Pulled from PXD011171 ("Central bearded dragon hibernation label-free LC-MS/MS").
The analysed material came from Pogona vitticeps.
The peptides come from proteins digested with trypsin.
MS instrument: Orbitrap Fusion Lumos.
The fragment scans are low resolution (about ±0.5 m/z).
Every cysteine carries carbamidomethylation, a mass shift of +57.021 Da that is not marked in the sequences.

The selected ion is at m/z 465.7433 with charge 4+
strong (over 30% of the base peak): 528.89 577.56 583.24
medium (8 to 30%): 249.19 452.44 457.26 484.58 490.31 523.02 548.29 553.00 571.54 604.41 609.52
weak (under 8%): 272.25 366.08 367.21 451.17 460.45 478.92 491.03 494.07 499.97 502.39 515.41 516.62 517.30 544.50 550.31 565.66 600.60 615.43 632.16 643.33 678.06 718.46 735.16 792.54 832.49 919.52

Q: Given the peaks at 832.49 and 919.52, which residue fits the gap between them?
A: Observed 87.03, residue mass 87.03, matched to serine (S).

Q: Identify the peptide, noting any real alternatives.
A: {"LYDNHLGKSNNFGKPR": 0.99}

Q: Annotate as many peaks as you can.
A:
272.25 y_2
457.26 y_4
604.41 y_5
718.46 y_6
832.49 y_7
919.52 y_8
460.45 y_8²⁺
553.00 y_10²⁺
609.52 y_11²⁺
678.06 y_12²⁺
452.44 y_12³⁺
735.16 y_13²⁺
490.31 y_13³⁺
792.54 y_14²⁺
528.89 y_14³⁺
583.24 y_15³⁺
643.33 b_5
249.19 a_2
523.02 y_14-H2O³⁺ or y_14-NH3³⁺

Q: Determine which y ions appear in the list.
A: y2, y4, y5, y6, y7, y8, y10, y11, y12, y13, y14 and y15.